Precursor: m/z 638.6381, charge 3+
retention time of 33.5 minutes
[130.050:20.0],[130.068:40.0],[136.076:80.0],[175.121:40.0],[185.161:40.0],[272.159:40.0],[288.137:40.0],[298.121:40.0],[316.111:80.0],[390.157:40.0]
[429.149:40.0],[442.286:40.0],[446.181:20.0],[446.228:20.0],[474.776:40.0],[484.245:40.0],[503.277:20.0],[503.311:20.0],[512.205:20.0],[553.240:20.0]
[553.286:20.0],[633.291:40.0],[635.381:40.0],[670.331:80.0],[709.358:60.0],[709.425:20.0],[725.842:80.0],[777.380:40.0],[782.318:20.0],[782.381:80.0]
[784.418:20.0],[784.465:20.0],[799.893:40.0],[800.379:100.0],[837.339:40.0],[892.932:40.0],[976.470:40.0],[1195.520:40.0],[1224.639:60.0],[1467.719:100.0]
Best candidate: EWMQDFESFQAALRR
How sure: almost certain
Mods: none
Calculated mass: 1912.8890 Da
Error: +1.8 ppm
Intensity explained: 30%
Explained peaks: y12 = 1467.719; y11++ = 670.331; y10 = 1224.639; y1 = 175.121; a2 = 288.137; b2-H2O = 298.121; y8++ = 474.776; y13++ = 799.893; b6 = 837.339; y14++ = 892.932

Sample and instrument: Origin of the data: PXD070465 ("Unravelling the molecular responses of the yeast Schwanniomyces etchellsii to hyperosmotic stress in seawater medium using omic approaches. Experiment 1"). The sample: organism: Schwanniomyces etchellsii; strain: CECT 11406; material: yeast cells. Cleavage enzyme: trypsin. MS/MS acquired on TripleTOF 6600+.